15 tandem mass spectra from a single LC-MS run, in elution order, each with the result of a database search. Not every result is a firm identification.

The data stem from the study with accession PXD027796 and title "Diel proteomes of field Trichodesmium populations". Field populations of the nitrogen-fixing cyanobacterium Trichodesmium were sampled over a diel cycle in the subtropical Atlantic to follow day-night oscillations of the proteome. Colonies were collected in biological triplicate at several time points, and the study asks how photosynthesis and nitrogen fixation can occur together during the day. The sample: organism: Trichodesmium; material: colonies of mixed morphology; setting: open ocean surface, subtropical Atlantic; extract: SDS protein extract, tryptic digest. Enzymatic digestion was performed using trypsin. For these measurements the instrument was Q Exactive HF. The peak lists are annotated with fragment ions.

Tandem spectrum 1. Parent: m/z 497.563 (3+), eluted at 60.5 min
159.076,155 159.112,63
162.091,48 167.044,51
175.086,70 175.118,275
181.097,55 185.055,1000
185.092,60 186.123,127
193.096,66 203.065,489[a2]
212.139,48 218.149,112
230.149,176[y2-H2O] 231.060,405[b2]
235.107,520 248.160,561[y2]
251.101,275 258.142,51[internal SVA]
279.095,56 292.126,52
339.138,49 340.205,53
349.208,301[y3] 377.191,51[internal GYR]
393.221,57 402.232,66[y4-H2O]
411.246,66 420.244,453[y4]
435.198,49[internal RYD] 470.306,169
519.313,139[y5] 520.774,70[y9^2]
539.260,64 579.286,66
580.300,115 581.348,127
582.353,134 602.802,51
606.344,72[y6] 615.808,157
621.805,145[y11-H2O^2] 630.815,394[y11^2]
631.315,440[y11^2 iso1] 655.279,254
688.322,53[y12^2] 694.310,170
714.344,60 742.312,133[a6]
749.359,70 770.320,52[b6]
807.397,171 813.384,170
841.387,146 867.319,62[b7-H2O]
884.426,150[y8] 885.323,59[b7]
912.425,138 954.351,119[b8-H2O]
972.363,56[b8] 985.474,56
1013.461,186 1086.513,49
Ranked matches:
1. DDGYRYDSVATTK | confident, 99%

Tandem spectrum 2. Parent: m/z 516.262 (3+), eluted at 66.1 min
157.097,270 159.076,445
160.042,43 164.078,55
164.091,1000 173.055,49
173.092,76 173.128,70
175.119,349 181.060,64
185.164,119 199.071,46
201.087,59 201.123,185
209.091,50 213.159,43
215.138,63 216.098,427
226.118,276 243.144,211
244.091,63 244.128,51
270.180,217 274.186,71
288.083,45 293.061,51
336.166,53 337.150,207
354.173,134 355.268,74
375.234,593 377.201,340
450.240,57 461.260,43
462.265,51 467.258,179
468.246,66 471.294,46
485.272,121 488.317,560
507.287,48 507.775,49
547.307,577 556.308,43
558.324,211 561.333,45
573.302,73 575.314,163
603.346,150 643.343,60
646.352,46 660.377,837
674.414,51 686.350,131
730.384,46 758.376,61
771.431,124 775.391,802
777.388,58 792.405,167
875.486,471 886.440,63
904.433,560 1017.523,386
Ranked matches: none found

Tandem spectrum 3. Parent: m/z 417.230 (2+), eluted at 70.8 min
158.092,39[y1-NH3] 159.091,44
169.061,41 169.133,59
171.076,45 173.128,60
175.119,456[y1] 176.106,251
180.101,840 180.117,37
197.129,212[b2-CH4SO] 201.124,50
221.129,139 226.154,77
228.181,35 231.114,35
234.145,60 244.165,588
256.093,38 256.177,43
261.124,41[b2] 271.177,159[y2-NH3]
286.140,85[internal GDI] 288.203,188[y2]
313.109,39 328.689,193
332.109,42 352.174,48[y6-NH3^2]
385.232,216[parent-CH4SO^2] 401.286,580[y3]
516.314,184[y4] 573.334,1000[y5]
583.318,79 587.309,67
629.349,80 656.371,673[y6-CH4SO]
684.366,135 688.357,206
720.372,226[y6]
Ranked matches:
1. IM[Oxidation]GDILR | confident, 98%

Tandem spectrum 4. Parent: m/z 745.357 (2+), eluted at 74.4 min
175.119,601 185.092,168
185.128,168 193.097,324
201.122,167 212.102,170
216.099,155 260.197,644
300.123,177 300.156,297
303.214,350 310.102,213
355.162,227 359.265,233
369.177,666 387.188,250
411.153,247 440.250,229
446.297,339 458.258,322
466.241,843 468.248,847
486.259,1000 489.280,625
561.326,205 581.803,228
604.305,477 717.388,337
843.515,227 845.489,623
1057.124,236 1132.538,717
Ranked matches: none found

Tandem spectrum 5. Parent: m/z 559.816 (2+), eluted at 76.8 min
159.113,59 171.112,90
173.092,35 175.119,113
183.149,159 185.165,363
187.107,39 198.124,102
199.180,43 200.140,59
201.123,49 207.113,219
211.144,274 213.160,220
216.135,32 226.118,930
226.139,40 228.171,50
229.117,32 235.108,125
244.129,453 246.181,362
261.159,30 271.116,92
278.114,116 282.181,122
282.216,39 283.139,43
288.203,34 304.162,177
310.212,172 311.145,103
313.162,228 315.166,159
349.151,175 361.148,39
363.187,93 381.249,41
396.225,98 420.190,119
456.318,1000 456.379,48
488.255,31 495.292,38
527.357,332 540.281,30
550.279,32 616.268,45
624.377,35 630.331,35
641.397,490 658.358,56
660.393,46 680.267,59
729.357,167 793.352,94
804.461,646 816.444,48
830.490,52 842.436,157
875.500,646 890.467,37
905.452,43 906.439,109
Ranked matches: unidentified

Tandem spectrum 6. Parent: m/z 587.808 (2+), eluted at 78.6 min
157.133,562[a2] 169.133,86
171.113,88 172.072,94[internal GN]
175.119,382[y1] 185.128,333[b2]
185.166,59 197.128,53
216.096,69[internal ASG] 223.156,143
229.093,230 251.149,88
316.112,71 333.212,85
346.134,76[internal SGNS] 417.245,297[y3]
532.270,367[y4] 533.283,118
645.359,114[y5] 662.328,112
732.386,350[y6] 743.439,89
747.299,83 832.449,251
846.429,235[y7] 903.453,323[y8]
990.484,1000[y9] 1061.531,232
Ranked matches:
1. LASGNSLDLER | confident, 99%

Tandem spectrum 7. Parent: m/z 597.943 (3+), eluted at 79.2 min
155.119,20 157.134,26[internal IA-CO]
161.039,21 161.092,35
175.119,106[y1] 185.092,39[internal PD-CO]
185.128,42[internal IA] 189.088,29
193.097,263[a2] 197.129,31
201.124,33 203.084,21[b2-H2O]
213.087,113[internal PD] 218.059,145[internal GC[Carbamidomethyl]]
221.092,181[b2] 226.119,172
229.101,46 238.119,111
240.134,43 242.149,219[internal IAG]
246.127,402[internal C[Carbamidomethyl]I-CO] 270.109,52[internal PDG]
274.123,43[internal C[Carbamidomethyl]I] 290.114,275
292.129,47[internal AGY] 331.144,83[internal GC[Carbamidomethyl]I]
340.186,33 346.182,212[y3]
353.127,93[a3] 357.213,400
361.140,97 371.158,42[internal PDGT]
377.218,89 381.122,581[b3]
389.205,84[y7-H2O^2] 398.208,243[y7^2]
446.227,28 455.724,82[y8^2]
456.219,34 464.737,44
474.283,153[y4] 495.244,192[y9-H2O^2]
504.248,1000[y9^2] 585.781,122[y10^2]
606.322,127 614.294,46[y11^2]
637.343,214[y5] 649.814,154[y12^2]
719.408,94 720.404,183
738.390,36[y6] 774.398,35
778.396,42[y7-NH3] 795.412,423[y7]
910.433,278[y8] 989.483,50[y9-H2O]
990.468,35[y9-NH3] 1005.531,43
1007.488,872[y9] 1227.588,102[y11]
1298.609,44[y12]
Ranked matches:
1. YGC[Carbamidomethyl]IAGYPDGTYKGNR | confident, 99%

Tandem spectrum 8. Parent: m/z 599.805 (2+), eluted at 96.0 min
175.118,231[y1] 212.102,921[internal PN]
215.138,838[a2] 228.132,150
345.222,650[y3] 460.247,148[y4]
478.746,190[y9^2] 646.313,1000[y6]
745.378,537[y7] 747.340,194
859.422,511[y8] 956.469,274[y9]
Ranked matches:
1. EIPNVGEDGLR | confident, 99%

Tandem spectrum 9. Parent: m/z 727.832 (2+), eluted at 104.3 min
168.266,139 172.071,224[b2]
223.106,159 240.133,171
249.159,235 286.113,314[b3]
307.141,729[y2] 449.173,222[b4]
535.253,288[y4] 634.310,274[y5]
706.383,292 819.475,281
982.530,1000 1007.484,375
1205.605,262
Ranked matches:
1. NGNYSGIDVDIC[Carbamidomethyl]K | confident, 99%

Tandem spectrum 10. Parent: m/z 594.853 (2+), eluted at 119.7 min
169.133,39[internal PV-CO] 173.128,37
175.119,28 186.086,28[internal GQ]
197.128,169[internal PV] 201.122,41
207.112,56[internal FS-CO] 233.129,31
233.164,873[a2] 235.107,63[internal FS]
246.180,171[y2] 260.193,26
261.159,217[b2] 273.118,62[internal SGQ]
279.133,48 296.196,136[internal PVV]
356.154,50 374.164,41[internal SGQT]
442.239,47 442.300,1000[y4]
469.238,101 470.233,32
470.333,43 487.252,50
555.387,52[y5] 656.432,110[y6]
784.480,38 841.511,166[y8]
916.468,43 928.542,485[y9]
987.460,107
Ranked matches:
1. LFSGQTLPVVK | confident, 99%

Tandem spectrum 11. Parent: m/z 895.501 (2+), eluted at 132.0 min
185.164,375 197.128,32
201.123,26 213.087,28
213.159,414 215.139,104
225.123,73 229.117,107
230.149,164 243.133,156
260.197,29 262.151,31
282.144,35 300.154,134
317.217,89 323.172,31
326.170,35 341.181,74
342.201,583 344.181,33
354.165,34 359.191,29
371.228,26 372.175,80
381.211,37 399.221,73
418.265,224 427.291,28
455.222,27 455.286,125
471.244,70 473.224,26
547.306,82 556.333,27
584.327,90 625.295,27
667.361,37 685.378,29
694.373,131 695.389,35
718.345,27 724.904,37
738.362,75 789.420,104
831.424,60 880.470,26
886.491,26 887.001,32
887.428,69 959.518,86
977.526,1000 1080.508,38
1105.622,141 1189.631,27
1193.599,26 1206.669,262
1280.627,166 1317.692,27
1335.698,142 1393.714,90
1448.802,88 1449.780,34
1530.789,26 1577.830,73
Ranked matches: unassigned

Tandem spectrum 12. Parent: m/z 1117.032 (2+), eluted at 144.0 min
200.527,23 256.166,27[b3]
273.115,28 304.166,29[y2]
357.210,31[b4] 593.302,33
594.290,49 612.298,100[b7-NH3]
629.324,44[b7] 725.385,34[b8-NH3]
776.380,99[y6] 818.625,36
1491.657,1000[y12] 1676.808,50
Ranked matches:
1. AALTNSAIPC[Carbamidomethyl]TLEDTEEIER | probable, 90%

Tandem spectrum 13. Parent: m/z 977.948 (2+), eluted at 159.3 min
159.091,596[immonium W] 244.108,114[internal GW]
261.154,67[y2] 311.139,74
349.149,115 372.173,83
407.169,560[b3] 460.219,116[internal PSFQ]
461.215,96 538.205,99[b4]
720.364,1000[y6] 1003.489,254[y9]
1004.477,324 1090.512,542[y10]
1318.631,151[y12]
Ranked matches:
1. YGWMVEVSPADPSFQNK | probable, 90%

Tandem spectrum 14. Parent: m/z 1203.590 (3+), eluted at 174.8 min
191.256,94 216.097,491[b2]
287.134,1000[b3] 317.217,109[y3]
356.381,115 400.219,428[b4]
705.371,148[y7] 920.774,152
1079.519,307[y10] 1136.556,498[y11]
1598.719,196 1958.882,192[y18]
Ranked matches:
1. SQALIDGAATAVYNKFPYTTTMQGPNYASTEIGK | possible, 60%
2. something else | possible, 40%

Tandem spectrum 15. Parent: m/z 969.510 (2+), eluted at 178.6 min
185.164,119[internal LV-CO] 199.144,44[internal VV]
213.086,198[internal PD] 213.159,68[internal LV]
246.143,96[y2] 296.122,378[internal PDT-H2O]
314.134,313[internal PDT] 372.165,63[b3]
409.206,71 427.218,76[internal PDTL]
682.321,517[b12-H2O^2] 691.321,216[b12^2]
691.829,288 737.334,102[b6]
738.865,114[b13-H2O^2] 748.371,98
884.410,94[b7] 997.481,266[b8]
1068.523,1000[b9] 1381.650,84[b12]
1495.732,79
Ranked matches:
1. AYHLDHFLAPDTLVVLN | probable, 90%